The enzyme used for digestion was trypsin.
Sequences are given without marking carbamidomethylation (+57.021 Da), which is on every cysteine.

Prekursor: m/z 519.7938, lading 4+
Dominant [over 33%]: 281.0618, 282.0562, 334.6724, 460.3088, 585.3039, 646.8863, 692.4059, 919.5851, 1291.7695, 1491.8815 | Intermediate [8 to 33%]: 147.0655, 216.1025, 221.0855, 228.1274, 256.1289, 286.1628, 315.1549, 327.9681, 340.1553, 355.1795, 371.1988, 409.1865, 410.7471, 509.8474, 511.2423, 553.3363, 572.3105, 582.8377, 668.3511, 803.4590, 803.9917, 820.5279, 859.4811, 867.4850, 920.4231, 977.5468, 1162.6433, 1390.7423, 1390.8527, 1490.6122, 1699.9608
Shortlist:
1. IAASQNTVWSVVKEIFRK	high, 90%
Modifications: none
Elemental formula: C95H154N26O26
Precursor error: -3.2 ppm
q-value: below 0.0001
Ion assignments: y9(2+) (553.34), b6 (585.30), y5 (692.41), y13(2+) (803.46), y14(2+) (867.49), y7 (919.59), y10 (1291.77), y12 (1491.88)